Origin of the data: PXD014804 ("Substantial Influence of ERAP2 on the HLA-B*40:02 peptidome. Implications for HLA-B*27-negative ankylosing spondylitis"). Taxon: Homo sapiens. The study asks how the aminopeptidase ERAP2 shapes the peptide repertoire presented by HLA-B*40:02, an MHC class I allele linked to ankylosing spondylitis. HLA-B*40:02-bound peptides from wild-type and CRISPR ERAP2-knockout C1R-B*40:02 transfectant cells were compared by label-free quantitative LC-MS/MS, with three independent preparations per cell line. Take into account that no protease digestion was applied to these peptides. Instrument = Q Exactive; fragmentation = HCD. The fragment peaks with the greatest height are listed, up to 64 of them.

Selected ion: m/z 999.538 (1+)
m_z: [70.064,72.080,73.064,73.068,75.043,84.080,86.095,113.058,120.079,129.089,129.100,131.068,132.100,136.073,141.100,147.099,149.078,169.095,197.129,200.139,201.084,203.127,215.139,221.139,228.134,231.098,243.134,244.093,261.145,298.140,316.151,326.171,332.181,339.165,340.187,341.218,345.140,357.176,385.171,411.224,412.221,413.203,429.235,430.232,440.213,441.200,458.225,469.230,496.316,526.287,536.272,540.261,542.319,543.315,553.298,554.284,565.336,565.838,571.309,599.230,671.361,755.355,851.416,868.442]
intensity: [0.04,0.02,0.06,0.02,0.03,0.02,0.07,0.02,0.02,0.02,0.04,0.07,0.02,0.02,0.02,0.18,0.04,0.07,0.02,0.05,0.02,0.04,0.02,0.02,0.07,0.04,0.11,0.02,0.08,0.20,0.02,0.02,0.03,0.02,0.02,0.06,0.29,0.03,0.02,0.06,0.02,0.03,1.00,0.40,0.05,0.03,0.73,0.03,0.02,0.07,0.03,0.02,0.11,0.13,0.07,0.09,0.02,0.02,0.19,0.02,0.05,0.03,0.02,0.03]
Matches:
1. TENIIPAEI | confident
Monoisotopic mass: 998.5284 Da | Intensity explained: 77% | Backbone bonds with an ion: 7 of 8 | Precursor neutral mass: 998.531 Da
Peak annotations: imm. P = 70.064; imm. L/I = 86.095; y1 = 132.100; int NI-28 = 200.139; int NI = 228.134; b2 = 231.098; y2-18 = 243.134; int EN = 244.093; y2 = 261.145; int PAE = 298.140; y3 = 332.181; int ENI-18 = 339.165; int NII = 341.218; b3 = 345.140; int ENI = 357.176; y4-18 = 411.224; y4 = 429.235; a4 = 430.232; b4-18 = 440.213; b4-17 = 441.200; b4 = 458.225; y5 = 542.319; a5 = 543.315; b5-18 = 553.298; b5-17 = 554.284; b5 = 571.309; b8-17 = 851.416; b8 = 868.442